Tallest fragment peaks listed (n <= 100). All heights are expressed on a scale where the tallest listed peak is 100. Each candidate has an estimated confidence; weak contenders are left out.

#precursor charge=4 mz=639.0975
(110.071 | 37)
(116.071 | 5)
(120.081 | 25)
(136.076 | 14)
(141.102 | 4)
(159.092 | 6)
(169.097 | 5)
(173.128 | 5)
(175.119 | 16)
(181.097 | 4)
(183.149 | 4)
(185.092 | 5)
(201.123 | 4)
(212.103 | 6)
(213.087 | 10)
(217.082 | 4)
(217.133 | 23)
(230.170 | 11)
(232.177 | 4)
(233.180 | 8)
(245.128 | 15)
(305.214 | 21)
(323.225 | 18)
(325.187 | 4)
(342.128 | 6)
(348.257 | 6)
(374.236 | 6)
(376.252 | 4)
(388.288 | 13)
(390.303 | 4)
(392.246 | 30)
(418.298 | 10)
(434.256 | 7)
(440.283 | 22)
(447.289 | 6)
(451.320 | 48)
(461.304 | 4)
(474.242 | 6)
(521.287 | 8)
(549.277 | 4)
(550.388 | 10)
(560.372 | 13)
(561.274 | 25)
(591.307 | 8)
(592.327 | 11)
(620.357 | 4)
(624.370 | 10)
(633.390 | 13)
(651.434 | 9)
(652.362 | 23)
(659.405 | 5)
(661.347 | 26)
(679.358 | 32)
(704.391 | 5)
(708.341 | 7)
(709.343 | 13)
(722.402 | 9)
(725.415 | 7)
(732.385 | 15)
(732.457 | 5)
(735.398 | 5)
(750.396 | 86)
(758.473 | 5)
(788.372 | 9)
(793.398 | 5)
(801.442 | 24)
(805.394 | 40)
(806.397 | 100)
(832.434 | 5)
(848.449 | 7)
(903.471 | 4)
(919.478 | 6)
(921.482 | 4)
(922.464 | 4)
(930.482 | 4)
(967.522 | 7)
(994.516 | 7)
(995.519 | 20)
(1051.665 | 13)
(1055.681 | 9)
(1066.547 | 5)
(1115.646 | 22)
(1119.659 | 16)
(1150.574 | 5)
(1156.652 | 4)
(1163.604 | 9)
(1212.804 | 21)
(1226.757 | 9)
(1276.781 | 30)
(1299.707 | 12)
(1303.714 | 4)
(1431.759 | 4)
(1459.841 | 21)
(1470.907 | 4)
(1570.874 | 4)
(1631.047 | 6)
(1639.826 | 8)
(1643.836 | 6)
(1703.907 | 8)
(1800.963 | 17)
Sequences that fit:
* [TMTpro]-SPYTPDEPK[TMTpro]EPIWVMR - 0.99
Modified residues: a TMTpro tag on the N-terminus and a TMTpro tag on K9
Elemental formula: C105[13C]14H183N23[15N]4O32S
Share of listed intensity explained: 17%
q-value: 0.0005
Protein: Amyloid-beta A4 precursor protein-binding family A member 1 (Apba1, O35430)
Marked peaks: 392.246 [b1]; 801.442 [y6]; 652.362 [b3]; 1459.841 [y9]; 305.214 [cleaved tag]; 1800.963 [y12]; 175.119 [y1]; 136.076 [Imm-Y]; 624.370 [a3]; 1703.907 [y11]; 591.307 [y4]; 159.092 [Imm-W]; 704.391 [y5]; 735.398 [b4-18]; 461.304 [a2]; 1570.874 [y10-18]; 930.482 [y7]
Another precursor seems to contribute: [TMTpro]-ESASAPFIPFSGGGQR/3 at m/z 638.00, with 474.242 [y5]; 521.287 [b2]; 561.274 [y6]; 592.327 [b3]; 679.358 [b4]; 708.341 [y7]; 750.396 [b5]; 805.394 [y8]; 994.516 [b7]

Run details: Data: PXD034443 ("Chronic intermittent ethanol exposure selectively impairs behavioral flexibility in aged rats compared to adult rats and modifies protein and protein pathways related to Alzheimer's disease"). The origin of the sample is Rattus norvegicus. The sample: material: hippocampus; time: aged (70 weeks old at start); tmt mix: ethanol gavage and water gavage rats; fraction: 17. Enzyme: trypsin. Spectra were acquired on Q Exactive HF.